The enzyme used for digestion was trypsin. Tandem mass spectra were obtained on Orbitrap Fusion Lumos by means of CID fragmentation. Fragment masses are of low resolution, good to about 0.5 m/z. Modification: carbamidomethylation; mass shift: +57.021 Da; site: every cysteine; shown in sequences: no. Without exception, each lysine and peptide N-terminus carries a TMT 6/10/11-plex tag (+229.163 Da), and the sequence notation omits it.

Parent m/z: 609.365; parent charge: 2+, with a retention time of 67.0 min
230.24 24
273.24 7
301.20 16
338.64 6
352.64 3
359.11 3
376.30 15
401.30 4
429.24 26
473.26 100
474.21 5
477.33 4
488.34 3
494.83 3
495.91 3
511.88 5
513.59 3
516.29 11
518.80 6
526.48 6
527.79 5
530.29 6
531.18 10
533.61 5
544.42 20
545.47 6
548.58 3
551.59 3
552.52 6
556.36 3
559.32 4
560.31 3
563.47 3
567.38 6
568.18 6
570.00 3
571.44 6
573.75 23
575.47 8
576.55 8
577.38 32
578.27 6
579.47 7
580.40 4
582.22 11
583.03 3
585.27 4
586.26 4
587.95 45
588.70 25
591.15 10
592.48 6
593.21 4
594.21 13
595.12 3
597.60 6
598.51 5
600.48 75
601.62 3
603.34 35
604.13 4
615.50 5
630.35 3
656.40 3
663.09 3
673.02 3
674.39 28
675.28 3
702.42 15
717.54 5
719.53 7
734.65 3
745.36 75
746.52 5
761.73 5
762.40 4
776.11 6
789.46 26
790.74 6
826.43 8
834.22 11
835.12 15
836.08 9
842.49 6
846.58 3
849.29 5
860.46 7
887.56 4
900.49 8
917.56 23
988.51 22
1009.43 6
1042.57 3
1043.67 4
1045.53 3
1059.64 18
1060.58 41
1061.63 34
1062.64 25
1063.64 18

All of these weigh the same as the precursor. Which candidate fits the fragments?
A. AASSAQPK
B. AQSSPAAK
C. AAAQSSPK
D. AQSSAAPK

Option D, AQSSAAPK. b and y ions matched: 8 for A, 11 for B, 9 for C and 14 for D.

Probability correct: 99%
Assigned peaks:
376.30	y1
473.26	y2
544.42	y3
615.50	y4
702.42	y5
789.46	y6
917.56	y7
301.20	b1
429.24	b2
516.29	b3
603.34	b4
674.39	b5
745.36	b6
842.49	b7
900.49	y7-NH3
585.27	b4-H2O
586.26	b4-NH3
656.40	b5-H2O
273.24	a1
401.30	a2
488.34	a3
600.48	parent-H2O++
474.21	y2 iso1
545.47	y3 iso1
675.28	b5 iso1
746.52	b6 iso1